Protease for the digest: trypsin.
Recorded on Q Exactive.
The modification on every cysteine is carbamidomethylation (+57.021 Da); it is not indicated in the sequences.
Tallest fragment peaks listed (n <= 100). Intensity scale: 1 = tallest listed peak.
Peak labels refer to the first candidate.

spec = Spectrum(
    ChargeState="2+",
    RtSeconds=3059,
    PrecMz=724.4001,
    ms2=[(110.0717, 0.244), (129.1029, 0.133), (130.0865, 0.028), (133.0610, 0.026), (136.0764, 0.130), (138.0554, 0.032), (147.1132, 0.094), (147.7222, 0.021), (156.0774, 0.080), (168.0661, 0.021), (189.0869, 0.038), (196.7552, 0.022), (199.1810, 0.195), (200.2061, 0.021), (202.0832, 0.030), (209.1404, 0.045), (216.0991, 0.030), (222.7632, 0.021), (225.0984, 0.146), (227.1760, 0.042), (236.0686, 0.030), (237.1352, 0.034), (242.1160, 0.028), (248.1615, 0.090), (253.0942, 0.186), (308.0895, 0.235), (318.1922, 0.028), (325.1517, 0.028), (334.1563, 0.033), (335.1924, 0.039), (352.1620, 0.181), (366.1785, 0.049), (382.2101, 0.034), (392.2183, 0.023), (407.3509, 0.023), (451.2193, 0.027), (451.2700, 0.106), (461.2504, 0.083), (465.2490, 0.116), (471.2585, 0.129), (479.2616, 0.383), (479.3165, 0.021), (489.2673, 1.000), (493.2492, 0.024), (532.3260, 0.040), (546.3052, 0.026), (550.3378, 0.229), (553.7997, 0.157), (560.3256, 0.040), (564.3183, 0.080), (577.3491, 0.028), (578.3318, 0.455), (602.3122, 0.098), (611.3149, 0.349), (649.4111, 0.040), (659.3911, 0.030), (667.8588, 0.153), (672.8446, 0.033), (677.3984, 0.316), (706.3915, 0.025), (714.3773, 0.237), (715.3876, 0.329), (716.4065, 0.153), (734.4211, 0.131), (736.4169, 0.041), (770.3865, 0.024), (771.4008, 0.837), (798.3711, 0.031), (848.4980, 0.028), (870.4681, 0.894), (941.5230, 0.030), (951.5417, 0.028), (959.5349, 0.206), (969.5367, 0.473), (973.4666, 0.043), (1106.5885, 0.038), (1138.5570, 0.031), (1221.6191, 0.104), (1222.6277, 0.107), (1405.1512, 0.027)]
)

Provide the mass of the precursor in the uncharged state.
The expression (m/z − 1.00728) × 2 evaluates to 1446.786 Da.

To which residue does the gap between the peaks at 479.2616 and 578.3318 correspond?
The two peaks differ by 99.0702; this matches valine (V), residue mass 99.0684.

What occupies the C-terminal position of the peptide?
Lysine, written K.

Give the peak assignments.
147.1132 y1 +K; 248.1615 y2 +T; 335.1924 y3 +S; 392.2183 y4 +G; 489.2673 y5 +P; 714.3773 y7 +PQ; 771.4008 y8 +G; 870.4681 y9 +V; 969.5367 y10 +V; 1106.5885 y11 +H; 553.7997 y11^2; 1221.6191 y12 +N(deam); 611.3149 y12^2; 667.8588 y13^2 +L; 227.1760 b2 +LL; 479.2616 b4 +N(deam)H; 578.3318 b5 +V; 677.3984 b6 +V; 734.4211 b7 +G; 959.5349 b9 +PQ; 129.1029 y1-H2O; 130.0865 y1-NH3; 471.2585 y5-H2O; 602.3122 y12-H2O^2; 461.2504 b4-H2O; 560.3256 b5-H2O; 659.3911 b6-H2O; 716.4065 b7-H2O; 941.5230 b9-H2O; 199.1810 a2; 451.2700 a4; 550.3378 a5; 715.3876 prec-H2O^2; 189.0869 internal-ST; 209.1404 internal-HV-CO; 225.0984 internal-N(deam)H-CO; 237.1352 internal-HV; 242.1160 internal-PGS; 253.0942 internal-N(deam)H; 352.1620 internal-N(deam)HV; 366.1785 internal-LN(deam)H; 382.2101 internal-VGPQ; 465.2490 internal-LN(deam)HV; 110.0717 imm. H; 1222.6277 y12+i

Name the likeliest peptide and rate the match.
- LLN(deam)HVVGPQPGSTK | 99%